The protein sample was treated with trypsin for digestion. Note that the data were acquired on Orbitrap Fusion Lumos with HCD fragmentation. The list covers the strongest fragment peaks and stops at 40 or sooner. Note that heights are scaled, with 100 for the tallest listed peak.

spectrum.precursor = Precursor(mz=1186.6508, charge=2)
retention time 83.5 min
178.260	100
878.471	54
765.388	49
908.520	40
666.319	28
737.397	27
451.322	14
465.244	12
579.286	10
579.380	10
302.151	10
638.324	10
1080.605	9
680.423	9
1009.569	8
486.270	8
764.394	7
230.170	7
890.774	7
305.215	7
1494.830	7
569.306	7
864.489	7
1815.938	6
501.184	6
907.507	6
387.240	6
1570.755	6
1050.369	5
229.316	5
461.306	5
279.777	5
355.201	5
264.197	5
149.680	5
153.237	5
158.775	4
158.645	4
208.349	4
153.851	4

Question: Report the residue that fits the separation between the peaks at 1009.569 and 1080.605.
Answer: A difference of 71.036 is observed; it matches alanine (A), residue mass 71.037.

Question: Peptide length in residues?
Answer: A total of 16 residues.

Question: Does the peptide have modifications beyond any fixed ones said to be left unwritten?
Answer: Affirmative: a TMTpro tag on the N-terminus, carbamidomethylation on C1 and a TMTpro tag on K16.

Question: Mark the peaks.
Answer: 451.322 is y1; 579.380 is y2; 680.423 is y3; 908.520 is y5; 1009.569 is y6; 1080.605 is y7; 1494.830 is y11; 465.244 is b1; 579.286 is b2; 666.319 is b3; 765.388 is b4; 878.471 is b5; 638.324 is a3; 737.397 is a4; 302.151 is internal-PGF; 486.270 is internal-PGFIA; 305.215 is whole tag

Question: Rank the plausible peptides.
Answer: [+304.2071]-C[+57.0215]NSVLPGFIATPMTQK[+304.2071]
ID confidence: confident, 99%

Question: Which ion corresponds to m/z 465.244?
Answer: The peak at m/z 465.244 is the ion b1, which here means the first residue (C), charge 1+.

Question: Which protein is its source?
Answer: (3R)-3-hydroxyacyl-CoA dehydrogenase (Hsd17b8, P50171), residues 192 to 207.

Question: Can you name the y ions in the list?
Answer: y1, y2, y3, y5, y6, y7 and y11.

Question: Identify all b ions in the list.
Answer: b1, b2, b3, b4 and b5.